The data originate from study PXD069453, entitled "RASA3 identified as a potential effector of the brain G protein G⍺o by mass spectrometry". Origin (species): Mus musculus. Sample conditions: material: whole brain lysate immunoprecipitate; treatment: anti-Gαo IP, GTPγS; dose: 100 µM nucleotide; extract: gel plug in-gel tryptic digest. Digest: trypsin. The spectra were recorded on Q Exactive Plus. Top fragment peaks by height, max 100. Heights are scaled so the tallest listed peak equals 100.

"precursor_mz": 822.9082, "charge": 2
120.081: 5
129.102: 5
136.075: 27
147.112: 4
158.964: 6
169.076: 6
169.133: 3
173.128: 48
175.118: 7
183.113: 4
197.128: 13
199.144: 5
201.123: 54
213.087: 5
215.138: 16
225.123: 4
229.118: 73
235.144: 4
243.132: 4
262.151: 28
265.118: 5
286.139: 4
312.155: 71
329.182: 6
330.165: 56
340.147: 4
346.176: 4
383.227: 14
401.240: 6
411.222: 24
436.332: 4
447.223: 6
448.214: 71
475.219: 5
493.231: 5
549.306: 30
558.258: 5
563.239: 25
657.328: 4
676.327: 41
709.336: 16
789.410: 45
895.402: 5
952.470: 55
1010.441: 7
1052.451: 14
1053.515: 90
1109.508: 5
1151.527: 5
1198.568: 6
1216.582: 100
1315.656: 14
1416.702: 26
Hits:
* VETVYTYLLDGESR	0.99
Modifications: none | Molecular formula: C73H113N17O26 | Precursor mass error: -1.5 ppm | Share of listed intensity explained: 75% | Bonds covered: 11 of 13 | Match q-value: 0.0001
Peaks accounted for: 175.118 is y1 | 262.151 is y2 | 448.214 is y4 | 563.239 is y5 | 676.327 is y6 | 789.410 is y7 | 952.470 is y8 | 1053.515 is y9 | 1216.582 is y10 | 1315.656 is y11 | 1416.702 is y12 | 229.118 is b2 | 330.165 is b3 | 1198.568 is y10-H2O | 312.155 is b3-H2O | 411.222 is b4-H2O | 201.123 is a2 | 265.118 is int. YT | 286.139 is int. LDG | 493.231 is int. ETVY | 136.075 is imm(Y)